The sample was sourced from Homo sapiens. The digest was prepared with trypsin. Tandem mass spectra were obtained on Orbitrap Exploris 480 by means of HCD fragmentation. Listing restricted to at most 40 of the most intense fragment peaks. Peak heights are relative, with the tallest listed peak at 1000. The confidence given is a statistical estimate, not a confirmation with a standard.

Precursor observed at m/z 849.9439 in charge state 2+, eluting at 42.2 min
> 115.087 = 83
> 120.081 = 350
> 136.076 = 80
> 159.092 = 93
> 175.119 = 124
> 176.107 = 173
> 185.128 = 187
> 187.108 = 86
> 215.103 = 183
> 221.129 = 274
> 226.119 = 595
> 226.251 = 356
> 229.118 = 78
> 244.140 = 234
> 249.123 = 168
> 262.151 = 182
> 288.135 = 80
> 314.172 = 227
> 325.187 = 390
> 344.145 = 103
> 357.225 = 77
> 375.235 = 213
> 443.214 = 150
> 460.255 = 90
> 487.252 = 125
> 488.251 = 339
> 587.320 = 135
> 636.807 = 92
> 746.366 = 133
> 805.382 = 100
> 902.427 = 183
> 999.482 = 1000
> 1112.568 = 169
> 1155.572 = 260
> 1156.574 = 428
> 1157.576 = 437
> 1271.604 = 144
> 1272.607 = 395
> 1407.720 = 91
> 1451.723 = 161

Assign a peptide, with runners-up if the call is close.
PQVYVLPPPAEEMTK (high, 99%)

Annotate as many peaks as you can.
136.076  imm. Y
226.119  b_2
325.187  b_3
460.255  a_4
488.251  b_4
587.320  b_5
805.382  y_7
902.427  y_8
999.482  y_9
1112.568  y_10
1451.723  b_13

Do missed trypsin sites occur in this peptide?
No, none.

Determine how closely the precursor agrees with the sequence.
Expected m/z 849.9422; deviation +2.0 ppm.

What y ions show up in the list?
y7, y8, y9 and y10.

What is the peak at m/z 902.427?
Peak at m/z 902.427, assigned y_8: the last 8 residues (PPAEEMTK), charge 1+.